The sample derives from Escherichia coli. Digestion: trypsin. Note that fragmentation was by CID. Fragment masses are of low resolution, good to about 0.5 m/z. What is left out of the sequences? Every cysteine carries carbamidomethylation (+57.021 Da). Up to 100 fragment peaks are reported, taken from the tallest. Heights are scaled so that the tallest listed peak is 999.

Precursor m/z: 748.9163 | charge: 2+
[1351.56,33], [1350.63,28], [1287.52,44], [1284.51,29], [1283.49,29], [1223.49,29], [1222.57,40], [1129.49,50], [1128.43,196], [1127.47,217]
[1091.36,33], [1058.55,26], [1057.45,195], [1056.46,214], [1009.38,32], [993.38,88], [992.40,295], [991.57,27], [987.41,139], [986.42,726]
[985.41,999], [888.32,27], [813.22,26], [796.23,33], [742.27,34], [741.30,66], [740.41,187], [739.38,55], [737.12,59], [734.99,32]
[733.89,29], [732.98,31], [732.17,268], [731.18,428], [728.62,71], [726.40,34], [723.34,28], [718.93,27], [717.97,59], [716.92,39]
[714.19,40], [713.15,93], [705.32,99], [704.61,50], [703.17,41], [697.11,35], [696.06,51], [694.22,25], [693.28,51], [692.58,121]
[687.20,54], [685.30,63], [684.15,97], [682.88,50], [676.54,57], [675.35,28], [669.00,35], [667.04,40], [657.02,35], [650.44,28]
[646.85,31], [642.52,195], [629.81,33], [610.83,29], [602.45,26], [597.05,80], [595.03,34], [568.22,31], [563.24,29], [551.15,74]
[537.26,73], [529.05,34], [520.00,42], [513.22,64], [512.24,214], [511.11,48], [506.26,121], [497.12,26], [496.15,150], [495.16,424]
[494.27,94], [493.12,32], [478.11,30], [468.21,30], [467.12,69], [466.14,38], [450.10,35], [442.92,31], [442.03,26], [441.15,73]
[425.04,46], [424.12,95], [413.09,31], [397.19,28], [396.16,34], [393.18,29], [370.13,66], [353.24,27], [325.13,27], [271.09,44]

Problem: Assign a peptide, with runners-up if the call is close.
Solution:
1. NVGVAAPFGPVNVQK (confidence 99%)

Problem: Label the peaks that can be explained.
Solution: 271.09 [b3] | 370.13 [b4] | 413.09 [a5] | 424.12 [b5-NH3] | 441.15 [b5] | 442.03 [b5 M+1] | 494.27 [b6-H2O] | 495.16 [b6-NH3] | 496.15 [b6-NH3 M+1] | 512.24 [b6] | 513.22 [b6 M+1] | 642.52 [y13^2] | 684.15 [y6] | 723.34 [y7-H2O] | 796.23 [b9-NH3] | 813.22 [b9] | 888.32 [y8] | 985.41 [y9] | 986.42 [y9 M+1] | 992.40 [b11-NH3] | 993.38 [b11-NH3 M+1] | 1009.38 [b11] | 1056.46 [y10] | 1127.47 [y11] | 1222.57 [b13] | 1223.49 [b13 M+1] | 1350.63 [b14]